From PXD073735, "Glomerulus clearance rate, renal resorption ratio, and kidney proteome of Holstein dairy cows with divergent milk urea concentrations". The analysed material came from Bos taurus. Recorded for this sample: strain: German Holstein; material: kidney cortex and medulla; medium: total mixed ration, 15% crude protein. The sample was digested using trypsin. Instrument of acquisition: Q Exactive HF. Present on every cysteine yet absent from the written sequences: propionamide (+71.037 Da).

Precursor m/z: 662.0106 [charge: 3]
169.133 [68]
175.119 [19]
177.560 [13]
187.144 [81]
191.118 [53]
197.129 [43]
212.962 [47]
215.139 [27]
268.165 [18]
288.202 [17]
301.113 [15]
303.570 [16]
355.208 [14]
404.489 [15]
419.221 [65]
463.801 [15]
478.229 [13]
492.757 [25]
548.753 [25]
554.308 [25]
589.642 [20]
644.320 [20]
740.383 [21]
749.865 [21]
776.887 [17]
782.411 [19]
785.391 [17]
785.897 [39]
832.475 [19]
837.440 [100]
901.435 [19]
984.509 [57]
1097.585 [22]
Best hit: AFPVATNGEIFPWHELR - secure, 99%
Precursor mass error: +4.9 ppm
Share of listed intensity explained: 60%
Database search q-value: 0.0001
Species: Bos taurus
Precursor neutral mass: 1983.010 Da
Order taken from the database: A1-V4, T6-E9, H14-E15
Fragment annotation: 175.119 y1; 288.202 y2; 554.308 y4; 740.383 y5; 837.440 y6; 419.221 y6^2+; 984.509 y7; 492.757 y7^2+; 1097.585 y8; 749.865 y12^2+; 785.391 y13^2+; 776.887 y13-17^2+; 191.118 a2; 169.133 int(PV-28); 197.129 int(PV); 268.165 int(PVA); 301.113 int(NGE)